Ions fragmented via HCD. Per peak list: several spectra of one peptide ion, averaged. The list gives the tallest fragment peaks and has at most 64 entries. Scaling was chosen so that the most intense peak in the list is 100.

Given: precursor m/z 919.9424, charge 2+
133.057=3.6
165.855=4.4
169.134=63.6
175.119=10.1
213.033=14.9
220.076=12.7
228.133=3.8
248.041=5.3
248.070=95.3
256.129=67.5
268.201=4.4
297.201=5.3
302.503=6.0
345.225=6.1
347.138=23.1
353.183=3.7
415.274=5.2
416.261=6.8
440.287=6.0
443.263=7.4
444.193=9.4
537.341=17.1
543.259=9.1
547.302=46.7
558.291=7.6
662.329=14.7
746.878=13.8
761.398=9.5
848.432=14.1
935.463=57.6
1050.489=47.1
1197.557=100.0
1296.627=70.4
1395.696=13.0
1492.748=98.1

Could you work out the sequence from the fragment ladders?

Taking the precursor at m/z 919.9424 with its charge of 2+, we get a neutral mass of 1837.870 Da.

Reading the y ions from the C-terminus, with water plus a proton (19.018) as the start:
y1 175.119: +156.101 = R
y3 345.225: +170.106 = a gap that fits A + V, or G + L/I (order open)
y4 416.261: +71.036 = A
y5 547.302: +131.041 = M
y6 662.329: +115.027 = D
y7 761.398: +99.069 = V
y8 848.432: +87.034 = S
y9 935.463: +87.031 = S
y10 1050.489: +115.026 = D
y11 1197.557: +147.068 = F
y12 1296.627: +99.070 = V
y13 1395.696: +99.069 = V
y14 1492.748: +97.052 = P
Remainder from the last y ion to MH+: 346.13 = an unassigned stretch

Take a proton (1.007) as the start and read the b series from the N-terminus:
b(n) 248.070: +247.063 = an unassigned stretch
b(n) 347.138: +99.068 = V
b(n) 444.193: +97.055 = P
b(n) 543.259: +99.066 = V

What the steps support is (247.063 Da)VPVVFDSSVDMA(170.106 Da)R; they leave the rest open.

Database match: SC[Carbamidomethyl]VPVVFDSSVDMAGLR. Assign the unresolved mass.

The gap of 247.063 is SC[Carbamidomethyl], calculated 247.063.
The gap of 170.106 is GL, calculated 170.106.
Peptide mass: 1837.870 Da (calculated).

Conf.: 0.99
Matched peaks: 1197.557 [y11], 1492.748 [y14], 248.070 [b2], 1296.627 [y12], 935.463 [y9], 1050.489 [y10], 547.302 [y5], 347.138 [b3], 662.329 [y6], 848.432 [y8], 746.878 [y14 2+], 1395.696 [y13], 220.076 [a2], 175.119 [y1], 761.398 [y7], 444.193 [b4], 543.259 [b5], 558.291 [PVVFD internal], 443.263 [PVVF internal], 416.261 [y4], 345.225 [y3]